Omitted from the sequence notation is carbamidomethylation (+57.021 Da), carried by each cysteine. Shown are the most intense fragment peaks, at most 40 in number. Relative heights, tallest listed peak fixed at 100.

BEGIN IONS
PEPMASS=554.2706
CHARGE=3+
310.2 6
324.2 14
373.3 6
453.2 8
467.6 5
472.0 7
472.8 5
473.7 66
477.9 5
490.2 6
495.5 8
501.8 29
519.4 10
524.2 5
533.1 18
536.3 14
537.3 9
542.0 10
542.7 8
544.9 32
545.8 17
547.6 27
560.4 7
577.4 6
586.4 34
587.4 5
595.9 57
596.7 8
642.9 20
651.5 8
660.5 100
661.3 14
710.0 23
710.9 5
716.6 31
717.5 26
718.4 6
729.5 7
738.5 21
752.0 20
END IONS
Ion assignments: 586.4: y11 2+, 642.9: y12 2+, 716.6: y13 2+, 752.0: y14 2+, 501.8: y14 3+, 490.2: b5
Plausible peptides:
  SAAM(ox)LGTAEEHTALSR - highly likely
Mods: oxidation on M4; Formula: C67H113N21O26S; Precursor mass error: +0.8 ppm; Explained intensity: 20%; Bond coverage: 4 of 15; Measured neutral mass: 1659.790 Da; Stretches of unproven order: S1-A2, G6-R16

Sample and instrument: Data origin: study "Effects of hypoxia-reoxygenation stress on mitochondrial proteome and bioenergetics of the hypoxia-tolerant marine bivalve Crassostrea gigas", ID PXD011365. Sample species: Magallana gigas. Experimental condition: material: gill mitochondria; extract: phosphoprotein-enriched mitochondrial proteins. The protein sample was treated with trypsin for digestion. MS2 resolution: low (0.5 m/z tolerance).